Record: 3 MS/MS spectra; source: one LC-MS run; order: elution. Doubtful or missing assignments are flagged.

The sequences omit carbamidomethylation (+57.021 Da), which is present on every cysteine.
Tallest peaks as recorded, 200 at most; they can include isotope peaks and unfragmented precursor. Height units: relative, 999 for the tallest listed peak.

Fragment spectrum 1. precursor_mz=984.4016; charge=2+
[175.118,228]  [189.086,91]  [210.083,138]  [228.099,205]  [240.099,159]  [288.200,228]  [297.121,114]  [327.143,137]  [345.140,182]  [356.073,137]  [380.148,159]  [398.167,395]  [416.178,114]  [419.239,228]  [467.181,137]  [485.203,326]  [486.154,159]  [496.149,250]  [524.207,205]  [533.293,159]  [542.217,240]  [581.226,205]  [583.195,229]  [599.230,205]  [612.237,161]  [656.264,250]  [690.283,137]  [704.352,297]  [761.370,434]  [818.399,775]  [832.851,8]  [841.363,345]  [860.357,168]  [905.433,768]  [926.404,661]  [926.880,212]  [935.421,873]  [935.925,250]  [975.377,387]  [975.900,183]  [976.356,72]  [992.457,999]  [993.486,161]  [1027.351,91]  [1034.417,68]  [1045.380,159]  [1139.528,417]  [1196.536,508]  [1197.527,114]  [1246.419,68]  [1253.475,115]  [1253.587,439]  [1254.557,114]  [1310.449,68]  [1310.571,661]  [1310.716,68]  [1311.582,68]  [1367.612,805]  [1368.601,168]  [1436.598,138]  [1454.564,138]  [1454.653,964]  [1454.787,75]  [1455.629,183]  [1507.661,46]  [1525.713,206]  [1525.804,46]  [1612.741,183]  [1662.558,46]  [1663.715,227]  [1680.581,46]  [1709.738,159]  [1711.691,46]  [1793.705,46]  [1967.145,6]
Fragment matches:
m/z 175.118: y1 +R
m/z 288.200: y2 +L
m/z 419.239: y3 +M
m/z 533.293: y4 +N
m/z 704.352: y6 +GN
m/z 761.370: y7 +G
m/z 818.399: y8 +G
m/z 905.433: y9 +S
m/z 992.457: y10 +S
m/z 1139.528: y11 +F
m/z 1196.536: y12 +G
m/z 1253.587: y13 +G
m/z 1310.571: y14 +G
m/z 1367.612: y15 +G
m/z 1454.653: y16 +S
m/z 1612.741: y18 +SA
m/z 189.086: b2 +TS
m/z 976.356: b11
m/z 1680.581: b19
m/z 1793.705: b20 +L
m/z 1507.661: y17-H2O
m/z 841.363: y19-H3PO4^2
m/z 345.140: b4-H3PO4
m/z 416.178: b5-H3PO4
m/z 496.149: b5-H2O
m/z 1045.380: b12-H2O
m/z 1246.419: b15-H2O
m/z 1662.558: b19-H2O
m/z 935.421: p-H3PO4^2
m/z 975.377: p-H2O^2
m/z 975.900: p-NH3^2
m/z 935.925: p-H3PO4^2 M+1
m/z 1311.582: y14 M+1
Peptide call: TSS[+79.9663]SASGGGGFSSGGGNNMLR
Chance of being right: 65%
Alternatives: TSSS[+79.9663]ASGGGGFSSGGGNNMLR (30%)
Too few site-determining ions to place the modification firmly.

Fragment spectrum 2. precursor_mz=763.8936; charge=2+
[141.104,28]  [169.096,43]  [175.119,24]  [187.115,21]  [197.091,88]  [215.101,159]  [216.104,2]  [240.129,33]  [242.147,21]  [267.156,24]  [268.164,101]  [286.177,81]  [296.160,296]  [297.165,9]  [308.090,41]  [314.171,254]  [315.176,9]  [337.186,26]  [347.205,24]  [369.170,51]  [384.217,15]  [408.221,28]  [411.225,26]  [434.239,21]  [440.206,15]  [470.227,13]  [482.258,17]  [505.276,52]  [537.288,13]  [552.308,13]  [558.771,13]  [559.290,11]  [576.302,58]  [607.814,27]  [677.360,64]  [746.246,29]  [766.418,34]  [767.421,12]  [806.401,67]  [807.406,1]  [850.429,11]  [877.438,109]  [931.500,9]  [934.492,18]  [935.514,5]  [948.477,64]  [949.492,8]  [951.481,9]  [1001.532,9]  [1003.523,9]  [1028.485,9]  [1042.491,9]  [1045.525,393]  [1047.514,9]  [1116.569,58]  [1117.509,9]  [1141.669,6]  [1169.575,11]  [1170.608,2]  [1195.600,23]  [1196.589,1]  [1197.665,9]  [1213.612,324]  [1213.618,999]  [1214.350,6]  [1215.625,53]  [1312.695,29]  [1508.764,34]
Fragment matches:
m/z 175.119: y1 +R
m/z 347.205: y3 +TA
m/z 434.239: y4 +S
m/z 505.276: y5 +A
m/z 576.302: y6 +A
m/z 677.360: y7 +T
m/z 806.401: y8 +E
m/z 877.438: y9 +A
m/z 948.477: y10 +A
m/z 1045.525: y11 +P
m/z 1116.569: y12 +A
m/z 1213.618: y13 +P
m/z 1312.695: y14 +V
m/z 215.101: b2 +[+42.0106]-AT
m/z 314.171: b3 +V
m/z 411.225: b4 +P
m/z 482.258: b5 +A
m/z 850.429: b9
m/z 951.481: b10 +T
m/z 559.290: y6-NH3
m/z 1028.485: y11-NH3
m/z 1195.600: y13-H2O
m/z 1196.589: y13-NH3
m/z 197.091: b2-H2O
m/z 296.160: b3-H2O
m/z 286.177: a3
m/z 141.104: internal PA-CO
m/z 169.096: internal PA
m/z 268.164: internal VPA
m/z 337.186: internal PAPA
m/z 408.221: internal PAPAA
m/z 470.227: internal PAAET
m/z 216.104: b2 M+1
m/z 297.165: b3-H2O M+1
m/z 315.176: b3 M+1
m/z 807.406: y8 M+1
Peptide call: [+42.0106]-ATVPAPAAETAASTAR
Chance of being right: 99%
Theoretical neutral mass: 1525.7736 Da

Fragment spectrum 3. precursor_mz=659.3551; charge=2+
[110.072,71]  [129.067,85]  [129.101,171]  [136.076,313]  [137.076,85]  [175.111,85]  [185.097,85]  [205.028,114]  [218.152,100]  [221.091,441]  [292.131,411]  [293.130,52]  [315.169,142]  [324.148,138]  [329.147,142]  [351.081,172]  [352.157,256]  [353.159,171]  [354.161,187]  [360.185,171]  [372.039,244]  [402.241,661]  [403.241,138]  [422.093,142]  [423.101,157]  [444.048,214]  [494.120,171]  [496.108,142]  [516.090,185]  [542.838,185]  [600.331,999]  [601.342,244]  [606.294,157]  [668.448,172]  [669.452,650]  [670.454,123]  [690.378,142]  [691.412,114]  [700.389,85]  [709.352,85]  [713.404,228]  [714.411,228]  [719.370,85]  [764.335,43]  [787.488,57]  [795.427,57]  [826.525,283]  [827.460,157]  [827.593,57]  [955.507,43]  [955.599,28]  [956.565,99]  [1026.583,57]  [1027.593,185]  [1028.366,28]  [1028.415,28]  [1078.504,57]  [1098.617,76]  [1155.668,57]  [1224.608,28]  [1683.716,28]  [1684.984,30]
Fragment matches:
m/z 218.152: y2 +AK
m/z 402.241: y4 +PS
m/z 600.331: y6 +PT
m/z 1026.583: y10
m/z 221.091: b2 +YG
m/z 292.131: b3 +A
m/z 129.101: y1-H2O
m/z 329.147: internal GAAE
m/z 136.076: imm. Y
m/z 403.241: y4 M+1
Peptide call: YGAAELLPTPSAK
Chance of being right: 90%
Theoretical neutral mass: 1316.6976 Da

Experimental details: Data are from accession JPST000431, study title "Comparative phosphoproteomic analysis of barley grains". The study asks how abscisic acid signalling through protein phosphorylation changes during after-ripening, when barley seed dormancy is lost. Phosphoproteomes of embryos from barley grains were compared. Conditions of this sample: organism: Hordeum vulgare; material: seed embryo; extract: phosphopeptide enrichment (HAMMOC). Enzyme used for proteolysis: trypsin. MS/MS acquired on TripleTOF 5600.